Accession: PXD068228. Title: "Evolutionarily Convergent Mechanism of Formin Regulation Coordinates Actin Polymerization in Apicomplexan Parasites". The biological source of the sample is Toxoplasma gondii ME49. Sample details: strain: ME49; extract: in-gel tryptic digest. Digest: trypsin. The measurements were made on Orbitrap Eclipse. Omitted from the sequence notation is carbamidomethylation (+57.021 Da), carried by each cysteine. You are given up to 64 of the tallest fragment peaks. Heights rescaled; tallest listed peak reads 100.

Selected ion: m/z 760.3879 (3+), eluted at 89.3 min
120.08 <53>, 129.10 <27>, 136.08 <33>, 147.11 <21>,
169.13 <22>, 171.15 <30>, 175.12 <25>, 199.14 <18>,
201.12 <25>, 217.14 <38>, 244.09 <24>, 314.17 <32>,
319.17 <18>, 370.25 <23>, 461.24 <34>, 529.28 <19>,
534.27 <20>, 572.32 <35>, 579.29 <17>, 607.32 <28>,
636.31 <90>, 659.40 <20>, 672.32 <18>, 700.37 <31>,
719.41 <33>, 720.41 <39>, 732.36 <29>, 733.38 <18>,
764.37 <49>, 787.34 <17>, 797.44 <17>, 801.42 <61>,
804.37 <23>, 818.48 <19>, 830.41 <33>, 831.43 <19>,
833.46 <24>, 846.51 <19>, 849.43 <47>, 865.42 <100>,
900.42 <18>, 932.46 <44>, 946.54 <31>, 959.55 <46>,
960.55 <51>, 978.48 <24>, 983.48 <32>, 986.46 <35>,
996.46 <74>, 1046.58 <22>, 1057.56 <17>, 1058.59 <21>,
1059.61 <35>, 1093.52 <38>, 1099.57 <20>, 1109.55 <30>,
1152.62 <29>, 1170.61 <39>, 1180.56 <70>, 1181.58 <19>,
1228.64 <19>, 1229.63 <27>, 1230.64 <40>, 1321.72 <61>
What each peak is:
m/z 175.12: y1
m/z 319.17: y3
m/z 579.29: y5
m/z 636.31: y6
m/z 764.37: y7
m/z 865.42: y8
m/z 996.46: y9
m/z 1109.55: y10
m/z 1099.57: b14
m/z 1170.61: b15
m/z 572.32: y6-64
m/z 700.37: y7-64
m/z 801.42: y8-64
m/z 932.46: y20-18(2+)
Putative peptide: GGLGLTGGLAGSSAALMTQGIM[Oxidation]GSR
ID confidence: 90%
Elemental formula: C93H163N29O33S2; Intensity explained: 30%; Cleavages seen: 9 of 24; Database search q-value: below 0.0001; Measured neutral mass: 2278.142 Da; Order taken from the database: G1-A14, I21-M22, G23-S24